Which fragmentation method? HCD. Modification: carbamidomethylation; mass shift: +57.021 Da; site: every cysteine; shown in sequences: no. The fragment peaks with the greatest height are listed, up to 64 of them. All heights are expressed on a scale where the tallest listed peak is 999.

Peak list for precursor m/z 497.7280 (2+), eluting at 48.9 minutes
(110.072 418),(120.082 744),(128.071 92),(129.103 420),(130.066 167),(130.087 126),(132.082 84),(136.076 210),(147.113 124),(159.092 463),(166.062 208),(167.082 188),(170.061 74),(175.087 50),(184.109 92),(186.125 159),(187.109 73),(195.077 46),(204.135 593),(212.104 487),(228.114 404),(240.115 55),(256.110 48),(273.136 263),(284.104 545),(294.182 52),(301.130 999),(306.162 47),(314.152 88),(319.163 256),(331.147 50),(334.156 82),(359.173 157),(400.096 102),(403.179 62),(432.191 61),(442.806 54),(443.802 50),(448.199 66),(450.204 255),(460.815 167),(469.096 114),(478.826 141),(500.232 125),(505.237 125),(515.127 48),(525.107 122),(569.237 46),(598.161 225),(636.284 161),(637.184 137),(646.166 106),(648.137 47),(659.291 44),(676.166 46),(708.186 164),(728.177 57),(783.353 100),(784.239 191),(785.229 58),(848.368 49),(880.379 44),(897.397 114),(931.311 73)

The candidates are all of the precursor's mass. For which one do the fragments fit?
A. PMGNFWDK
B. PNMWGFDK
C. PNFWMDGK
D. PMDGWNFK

The peptide is PNFWMDGK (C).

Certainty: high, 99%
Identified fragments: y1 (147.113); y2 (204.135); y3 (319.163); y4 (450.204); y5 (636.284); y6 (783.353); y7 (897.397); b2 (212.104); b3 (359.173); y1-H2O (129.103); y1-NH3 (130.087); y2-H2O (186.125); y2-NH3 (187.109); y4-H2O (432.191); b2-NH3 (195.077); a2 (184.109); internal NFW (448.199); F immonium (120.082); W immonium (159.092)